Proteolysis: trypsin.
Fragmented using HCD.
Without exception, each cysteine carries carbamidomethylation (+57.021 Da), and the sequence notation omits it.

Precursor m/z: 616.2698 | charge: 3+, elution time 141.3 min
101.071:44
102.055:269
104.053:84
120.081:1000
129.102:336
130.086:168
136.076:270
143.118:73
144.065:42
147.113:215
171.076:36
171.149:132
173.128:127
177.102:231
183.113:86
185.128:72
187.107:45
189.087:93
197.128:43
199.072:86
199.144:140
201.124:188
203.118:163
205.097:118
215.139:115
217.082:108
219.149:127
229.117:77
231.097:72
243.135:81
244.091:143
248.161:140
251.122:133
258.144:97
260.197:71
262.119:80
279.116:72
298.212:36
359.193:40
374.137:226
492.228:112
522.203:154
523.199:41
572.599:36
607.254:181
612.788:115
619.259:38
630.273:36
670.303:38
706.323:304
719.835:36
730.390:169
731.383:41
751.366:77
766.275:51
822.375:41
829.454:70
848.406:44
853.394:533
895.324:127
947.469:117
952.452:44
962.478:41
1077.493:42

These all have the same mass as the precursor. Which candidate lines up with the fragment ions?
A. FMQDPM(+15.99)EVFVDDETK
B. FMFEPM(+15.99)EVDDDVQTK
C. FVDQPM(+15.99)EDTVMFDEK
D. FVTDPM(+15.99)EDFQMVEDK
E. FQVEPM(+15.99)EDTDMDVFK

The answer is A. Totals of matched b and y ions: 12 for A, 3 for B, 1 for C, 1 for D and 2 for E.

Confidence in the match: very high
Explained peaks: y1+ = 147.113 | y2+ = 248.161 | y4+ = 492.228 | y5+ = 607.254 | y6+ = 706.323 | y7+ = 853.394 | y8+ = 952.452 | b2+ = 279.116 | b4+ = 522.203 | b5+ = 619.259 | b6+ = 766.275 | b7+ = 895.324 | y1-H2O+ = 129.102 | y1-NH3+ = 130.086 | y3-H2O+ = 359.193 | a2+ = 251.122 | internal-EV-CO = 201.124 | internal-EV = 229.117 | internal-ET = 231.097 | internal-QD = 244.091 | internal-PM(+15.99)E = 374.137 | imm. Q = 101.071 | imm. E = 102.055 | imm. M = 104.053 | imm. F = 120.081